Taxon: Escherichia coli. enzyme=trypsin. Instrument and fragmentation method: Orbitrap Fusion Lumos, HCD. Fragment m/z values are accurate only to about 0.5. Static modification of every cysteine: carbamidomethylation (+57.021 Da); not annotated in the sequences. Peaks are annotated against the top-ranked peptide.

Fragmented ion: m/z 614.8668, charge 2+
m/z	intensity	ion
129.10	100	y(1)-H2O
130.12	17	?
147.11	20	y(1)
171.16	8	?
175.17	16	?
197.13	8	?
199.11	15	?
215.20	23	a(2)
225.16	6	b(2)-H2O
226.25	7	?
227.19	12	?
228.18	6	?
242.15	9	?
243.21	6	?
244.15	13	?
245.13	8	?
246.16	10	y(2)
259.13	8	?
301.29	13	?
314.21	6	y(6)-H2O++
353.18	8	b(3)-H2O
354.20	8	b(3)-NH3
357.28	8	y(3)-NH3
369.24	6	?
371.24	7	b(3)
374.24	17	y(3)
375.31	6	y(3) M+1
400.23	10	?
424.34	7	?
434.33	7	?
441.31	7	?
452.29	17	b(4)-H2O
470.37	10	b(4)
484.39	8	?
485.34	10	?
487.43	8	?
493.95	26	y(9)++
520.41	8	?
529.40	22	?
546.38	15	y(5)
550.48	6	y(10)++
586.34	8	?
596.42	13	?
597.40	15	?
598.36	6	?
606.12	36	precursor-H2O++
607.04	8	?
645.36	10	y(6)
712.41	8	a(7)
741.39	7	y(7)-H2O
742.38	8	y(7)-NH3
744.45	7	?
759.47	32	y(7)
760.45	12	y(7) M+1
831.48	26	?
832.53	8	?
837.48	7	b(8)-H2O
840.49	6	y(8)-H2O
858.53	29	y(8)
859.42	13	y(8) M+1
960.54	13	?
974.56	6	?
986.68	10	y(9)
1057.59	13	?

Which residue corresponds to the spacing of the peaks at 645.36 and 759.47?
A difference of 114.11 is observed; it matches asparagine (N), residue mass 114.04.

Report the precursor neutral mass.
Result 1227.719 Da; calc: (m/z − 1.00728) × 2.

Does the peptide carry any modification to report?
No, nothing to report.

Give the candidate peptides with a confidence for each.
{"ELKVNVGDKVK": "high, 99%"}

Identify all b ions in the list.
b3 and b4.

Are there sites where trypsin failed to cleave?
Number missed: 2, directly after K3 and K9.